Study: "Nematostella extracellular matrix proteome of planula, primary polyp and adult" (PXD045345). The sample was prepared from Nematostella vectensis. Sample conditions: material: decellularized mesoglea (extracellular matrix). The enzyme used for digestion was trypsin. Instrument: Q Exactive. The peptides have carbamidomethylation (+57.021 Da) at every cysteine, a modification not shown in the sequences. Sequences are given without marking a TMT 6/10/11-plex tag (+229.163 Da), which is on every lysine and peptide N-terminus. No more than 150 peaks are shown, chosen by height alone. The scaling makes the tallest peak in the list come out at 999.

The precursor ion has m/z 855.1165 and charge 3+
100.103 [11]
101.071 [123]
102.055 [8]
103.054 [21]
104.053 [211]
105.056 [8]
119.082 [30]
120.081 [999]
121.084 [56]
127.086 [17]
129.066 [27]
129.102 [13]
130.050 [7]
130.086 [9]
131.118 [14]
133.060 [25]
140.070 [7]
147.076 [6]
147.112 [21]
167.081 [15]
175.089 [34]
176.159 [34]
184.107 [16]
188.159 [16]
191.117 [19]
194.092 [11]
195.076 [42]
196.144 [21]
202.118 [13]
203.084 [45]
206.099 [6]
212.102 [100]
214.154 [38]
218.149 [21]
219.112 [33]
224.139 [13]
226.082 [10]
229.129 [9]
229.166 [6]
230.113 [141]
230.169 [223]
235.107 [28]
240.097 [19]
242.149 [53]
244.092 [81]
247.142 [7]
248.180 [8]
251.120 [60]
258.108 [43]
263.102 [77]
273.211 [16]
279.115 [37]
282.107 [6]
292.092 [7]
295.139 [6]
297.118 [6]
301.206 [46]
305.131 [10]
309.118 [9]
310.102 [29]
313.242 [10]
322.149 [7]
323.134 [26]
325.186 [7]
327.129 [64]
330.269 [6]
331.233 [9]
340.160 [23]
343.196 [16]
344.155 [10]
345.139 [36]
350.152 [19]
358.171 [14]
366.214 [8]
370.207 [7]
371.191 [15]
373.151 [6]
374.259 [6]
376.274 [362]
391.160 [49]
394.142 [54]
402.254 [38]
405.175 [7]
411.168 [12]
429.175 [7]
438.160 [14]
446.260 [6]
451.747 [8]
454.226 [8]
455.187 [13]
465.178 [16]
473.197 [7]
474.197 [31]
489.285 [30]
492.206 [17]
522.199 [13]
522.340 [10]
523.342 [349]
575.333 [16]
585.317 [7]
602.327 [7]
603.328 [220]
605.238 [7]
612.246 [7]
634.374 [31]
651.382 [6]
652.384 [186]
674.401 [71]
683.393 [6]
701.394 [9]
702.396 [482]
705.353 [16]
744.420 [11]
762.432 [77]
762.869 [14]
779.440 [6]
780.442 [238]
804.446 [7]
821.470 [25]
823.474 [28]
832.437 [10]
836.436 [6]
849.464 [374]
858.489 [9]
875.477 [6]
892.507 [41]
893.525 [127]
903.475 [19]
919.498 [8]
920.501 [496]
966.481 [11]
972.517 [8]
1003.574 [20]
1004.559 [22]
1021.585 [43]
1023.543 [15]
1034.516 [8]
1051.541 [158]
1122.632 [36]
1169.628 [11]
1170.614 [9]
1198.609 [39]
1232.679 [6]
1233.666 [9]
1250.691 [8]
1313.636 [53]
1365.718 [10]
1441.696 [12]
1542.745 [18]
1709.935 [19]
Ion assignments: 376.274: y1 +K; 523.342: y2 +F; 652.384: y3 +E; 780.442: y4 +Q; 893.525: y5 +I; 1021.585: y6 +Q; 1122.632: y7 +T; 1250.691: y8 +Q; 1365.718: y9 +D; 301.206: b1 +A; 402.254: b2 +T; 489.285: b3 +S; 603.328: b4 +N; 702.396: b5 +V; 849.464: b6 +F; 920.501: b7 +A; 1051.541: b8 +M; 1198.609: b9 +F; 1313.636: b10 +D; 1441.696: b11 +Q; 1542.745: b12 +T; 634.374: y3-H2O; 762.432: y4-H2O; 1003.574: y6-H2O; 1004.559: y6-NH3; 1232.679: y8-H2O; 1233.666: y8-NH3; 585.317: b4-H2O; 832.437: b6-NH3; 903.475: b7-NH3; 1034.516: b8-NH3; 273.211: a1; 374.259: a2; 575.333: a4; 674.401: a5; 821.470: a6; 892.507: a7; 1023.543: a8; 1170.614: a9; 175.089: int. AM-CO; 191.117: int. FA-CO; 202.118: int. QT-CO; 203.084: int. AM; 212.102: int. QT-H2O; 214.154: int. QI-CO; 219.112: int. FA; 230.113: int. QT; 235.107: int. FD-CO; 240.097: int. QE-H2O; 242.149: int. QI; 244.092: int. DQ; 247.142: int. VF; 251.120: int. MF-CO; 258.108: int. QE; 263.102: int. FD; 279.115: int. MF; 325.186: int. TQI-H2O; 327.129: int. DQT-H2O; 340.160: int. QTQ-H2O; 343.196: int. TQI; 345.139: int. DQT; 350.152: int. FAM; 358.171: int. QTQ; 370.207: int. QIQ; 371.191: int. IQE; 391.160: int. FDQ; 394.142: int. MFD; 405.175: int. QEF; 465.178: int. AMFD; 473.197: int. DQTQ; 492.206: int. FDQT; 522.199: int. MFDQ; 101.071: Q immonium; 102.055: E immonium; 104.053: M immonium; 120.081: F immonium; 230.169: intact tag; 105.056: M immonium isotope; 121.084: F immonium isotope
Rank 1: ATSNVFAMFDQTQIQEFK (very high)
Monoisotopic mass: 2562.3194 Da; Mass error: +3.2 ppm; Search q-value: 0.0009; Observed mass: 2562.328 Da